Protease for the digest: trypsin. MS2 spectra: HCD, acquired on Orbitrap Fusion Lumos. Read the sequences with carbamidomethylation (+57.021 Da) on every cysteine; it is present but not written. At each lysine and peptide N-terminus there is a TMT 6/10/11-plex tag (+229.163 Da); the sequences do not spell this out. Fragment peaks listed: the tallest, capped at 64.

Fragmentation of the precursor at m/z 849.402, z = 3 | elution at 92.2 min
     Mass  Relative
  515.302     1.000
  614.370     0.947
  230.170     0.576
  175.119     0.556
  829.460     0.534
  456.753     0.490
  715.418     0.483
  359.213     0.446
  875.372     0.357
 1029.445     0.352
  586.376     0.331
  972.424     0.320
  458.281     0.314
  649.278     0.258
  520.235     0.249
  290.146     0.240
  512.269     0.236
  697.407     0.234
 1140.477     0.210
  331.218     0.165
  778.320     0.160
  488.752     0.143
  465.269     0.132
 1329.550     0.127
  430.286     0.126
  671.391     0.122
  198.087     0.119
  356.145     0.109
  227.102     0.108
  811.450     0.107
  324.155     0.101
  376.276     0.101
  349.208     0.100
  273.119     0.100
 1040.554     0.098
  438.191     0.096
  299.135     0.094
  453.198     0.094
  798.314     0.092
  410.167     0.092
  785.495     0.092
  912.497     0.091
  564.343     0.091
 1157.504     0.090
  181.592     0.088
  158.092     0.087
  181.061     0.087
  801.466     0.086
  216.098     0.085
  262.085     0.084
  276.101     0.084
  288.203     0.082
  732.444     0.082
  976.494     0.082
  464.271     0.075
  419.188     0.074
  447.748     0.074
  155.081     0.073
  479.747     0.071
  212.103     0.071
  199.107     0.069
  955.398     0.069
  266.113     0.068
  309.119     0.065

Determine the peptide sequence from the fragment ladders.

Neutral precursor mass: 2545.184 Da, from m/z 849.402 at charge 3+.

From the C-terminus, the y series, with water plus one proton (19.018) as its origin:
y1 175.119: +156.101 = R
y2 290.146: +115.027 = D
y3 419.188: +129.042 = E
y4 520.235: +101.047 = T
y5 649.278: +129.043 = E
y6 778.320: +129.042 = E
y7 875.372: +97.052 = P
y8 972.424: +97.052 = P
y9 1029.445: +57.021 = G
y10 1157.504: +128.059 = Q
y12 1329.550: +172.046 = possibly D + G
Step from the final y ion to the whole peptide (MH+): 1216.64 = a gap, left open

b series read N-terminus first; origin at a proton (1.007):
b1 359.213: +358.206 = E with the terminal +229.16
b2 458.281: +99.068 = V
b3 515.302: +57.021 = G
b4 614.370: +99.068 = V
b5 715.418: +101.048 = T
b6 829.460: +114.042 = N
b7 976.494: +147.034 = M(+15.99)

Across the two ladders, b 976.494 to the complement of y 1329.550: 241.15 = possibly L/I + Q

These steps get as far as EVGVTNM(+15.99)[241.15 Da][172.046 Da]QGPPEETEDR, leaving the gaps open.

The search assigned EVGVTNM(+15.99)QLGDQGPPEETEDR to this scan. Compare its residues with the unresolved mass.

QL weighs 241.143, for the gap of 241.15.
GD weighs 172.048, for the gap of 172.046.
Its calculated mass is 2545.181 Da, and the precursor gives 2545.184.

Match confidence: confident
Peak annotations:
175.119	y(1)
290.146	y(2)
419.188	y(3)
520.235	y(4)
649.278	y(5)
778.320	y(6)
875.372	y(7)
438.191	y(7)++
972.424	y(8)
1029.445	y(9)
1157.504	y(10)
1329.550	y(12)
359.213	b(1)
458.281	b(2)
515.302	b(3)
614.370	b(4)
715.418	b(5)
829.460	b(6)
976.494	b(7)
158.092	y(1)-NH3
273.119	y(2)-NH3
955.398	y(8)-NH3
1140.477	y(10)-NH3
697.407	b(5)-H2O
811.450	b(6)-H2O
912.497	b(7)-CH4SO
1040.554	b(8)-CH4SO
331.218	a(1)
430.286	a(2)
586.376	a(4)
801.466	a(6)
155.081	internal GP
198.087	internal TN-H2O
199.107	internal PE-CO
216.098	internal TN
227.102	internal PE
262.085	internal NM(+15.99)
276.101	internal M(+15.99)Q
324.155	internal PPE
356.145	internal PEE
453.198	internal PPEE
230.170	tag ion